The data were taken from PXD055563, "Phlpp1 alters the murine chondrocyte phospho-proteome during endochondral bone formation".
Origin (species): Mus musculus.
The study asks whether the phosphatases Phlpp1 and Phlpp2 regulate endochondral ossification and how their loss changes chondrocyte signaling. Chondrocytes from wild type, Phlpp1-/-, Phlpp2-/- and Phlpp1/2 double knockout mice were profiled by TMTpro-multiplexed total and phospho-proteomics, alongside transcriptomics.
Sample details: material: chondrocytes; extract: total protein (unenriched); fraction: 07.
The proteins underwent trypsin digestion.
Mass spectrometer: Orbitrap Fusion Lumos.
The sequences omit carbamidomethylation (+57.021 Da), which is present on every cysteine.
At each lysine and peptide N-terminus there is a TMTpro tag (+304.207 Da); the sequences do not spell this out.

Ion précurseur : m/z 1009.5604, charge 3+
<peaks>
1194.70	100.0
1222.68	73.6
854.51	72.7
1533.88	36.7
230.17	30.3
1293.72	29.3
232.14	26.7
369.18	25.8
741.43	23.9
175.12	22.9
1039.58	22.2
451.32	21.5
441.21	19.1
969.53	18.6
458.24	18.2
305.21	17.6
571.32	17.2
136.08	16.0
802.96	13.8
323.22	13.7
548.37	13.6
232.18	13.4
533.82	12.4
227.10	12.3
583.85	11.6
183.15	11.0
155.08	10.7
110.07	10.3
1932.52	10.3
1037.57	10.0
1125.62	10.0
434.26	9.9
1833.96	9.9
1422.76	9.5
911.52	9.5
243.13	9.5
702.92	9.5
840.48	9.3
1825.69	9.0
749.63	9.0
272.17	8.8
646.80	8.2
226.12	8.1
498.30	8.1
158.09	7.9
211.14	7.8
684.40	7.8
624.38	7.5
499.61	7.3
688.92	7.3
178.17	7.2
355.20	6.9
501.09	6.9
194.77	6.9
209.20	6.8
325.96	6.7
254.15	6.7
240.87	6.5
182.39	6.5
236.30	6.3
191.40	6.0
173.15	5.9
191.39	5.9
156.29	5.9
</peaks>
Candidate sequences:
#1 EKEAQPLEAEAPGVDLGILPEGR, high
Mods: only the fixed ones
Elemental formula: C121[13C]14H222N30[15N]4O43
Calculated mass: 3025.6581 Da
Error: +0.4 ppm
Intensity explained: 66%
Bond coverage: 18 of 22
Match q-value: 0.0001
Species: Mus musculus
Measured neutral mass: 3025.659 Da
Order not shown by the fragments: K2-E3, P6-L7, G13-V14, P20-E21
Assigned peaks: 155.08 = int(PG), 158.09 = y1-17, 175.12 = y1, 183.15 = int(PL-28), 211.14 = int(PL), 226.12 = int(QP), 227.10 = int(PE), 232.14 = y2, 243.13 = int(LE), 254.15 = int(PGV), 305.21 = cleaved tag, 369.18 = int(AEAP), 434.26 = b1, 441.21 = y4-17, 458.24 = y4, 498.30 = b3(2+), 533.82 = b4(2+), 571.32 = y5, 684.40 = y6, 702.92 = b7(2+), 741.43 = y7, 802.96 = b9(2+), 854.51 = y8, 969.53 = y9, 1125.62 = y11, 1194.70 = b5, 1222.68 = y12, 1293.72 = y13, 1422.76 = y14, 1533.88 = b8